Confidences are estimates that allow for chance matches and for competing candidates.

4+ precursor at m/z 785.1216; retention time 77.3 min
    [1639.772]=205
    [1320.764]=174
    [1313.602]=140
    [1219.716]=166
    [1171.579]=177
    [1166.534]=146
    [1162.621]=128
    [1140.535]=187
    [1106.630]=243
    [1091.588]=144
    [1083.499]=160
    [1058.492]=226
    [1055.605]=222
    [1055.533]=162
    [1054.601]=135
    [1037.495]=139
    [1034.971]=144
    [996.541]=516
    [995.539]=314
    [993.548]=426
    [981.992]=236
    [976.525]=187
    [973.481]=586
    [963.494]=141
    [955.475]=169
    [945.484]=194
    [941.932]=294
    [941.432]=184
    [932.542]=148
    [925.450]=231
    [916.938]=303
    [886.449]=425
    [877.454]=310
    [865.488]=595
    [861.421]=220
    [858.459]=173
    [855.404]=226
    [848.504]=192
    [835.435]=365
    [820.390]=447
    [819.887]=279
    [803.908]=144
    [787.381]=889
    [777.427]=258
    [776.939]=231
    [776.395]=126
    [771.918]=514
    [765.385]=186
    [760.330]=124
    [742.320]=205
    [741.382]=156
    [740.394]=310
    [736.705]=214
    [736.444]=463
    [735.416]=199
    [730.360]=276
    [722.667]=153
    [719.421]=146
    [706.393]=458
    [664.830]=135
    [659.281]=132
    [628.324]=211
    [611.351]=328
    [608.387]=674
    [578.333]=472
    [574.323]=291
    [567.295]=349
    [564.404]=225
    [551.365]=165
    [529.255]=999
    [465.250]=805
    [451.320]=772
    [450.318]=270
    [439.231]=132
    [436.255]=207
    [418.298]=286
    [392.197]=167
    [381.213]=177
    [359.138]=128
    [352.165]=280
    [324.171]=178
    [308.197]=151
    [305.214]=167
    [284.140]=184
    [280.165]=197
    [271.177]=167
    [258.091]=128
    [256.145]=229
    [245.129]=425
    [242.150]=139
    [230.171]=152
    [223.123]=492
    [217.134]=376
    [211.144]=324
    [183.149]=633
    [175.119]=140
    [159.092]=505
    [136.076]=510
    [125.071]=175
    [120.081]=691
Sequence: [+304.2071]-MMYGVSPWGDAPIDFENSAHVPC[+57.0215]PR
Chance of being right: 99%
Theoretical neutral mass: 3136.4530 Da
Precursor error: +1.4 ppm
Explained intensity: 31%
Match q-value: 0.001
Protein's organism: Mus musculus
Assigned peaks: 120.08 = imm. F | 136.08 = imm. Y | 159.09 = imm. W | 175.12 = y1 | 305.21 = whole tag | 359.14 = int(WGD) | 436.26 = b1 | 529.26 = y4 | 567.30 = b2 | 628.32 = y5 | 730.36 = b3 | 765.39 = y6 | 787.38 = b4 | 819.89 = y14²⁺ | 820.39 = y14²⁺ 13C | 855.40 = y15²⁺ | 858.46 = a5 | 886.45 = b5 | 941.43 = y17²⁺ | 941.93 = y17²⁺ 13C | 945.48 = a6 | 955.48 = b6-H2O | 973.48 = b6 | 1037.50 = y9 | 1166.53 = y10 | 1313.60 = y11

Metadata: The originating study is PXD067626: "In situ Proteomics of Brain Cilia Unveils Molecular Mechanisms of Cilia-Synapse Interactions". This one is from Mus musculus. Experimental condition: extract: streptavidin-enriched biotinylated proteins; fraction: fraction 8. For digestion, trypsin was used. MS/MS fragmentation: HCD.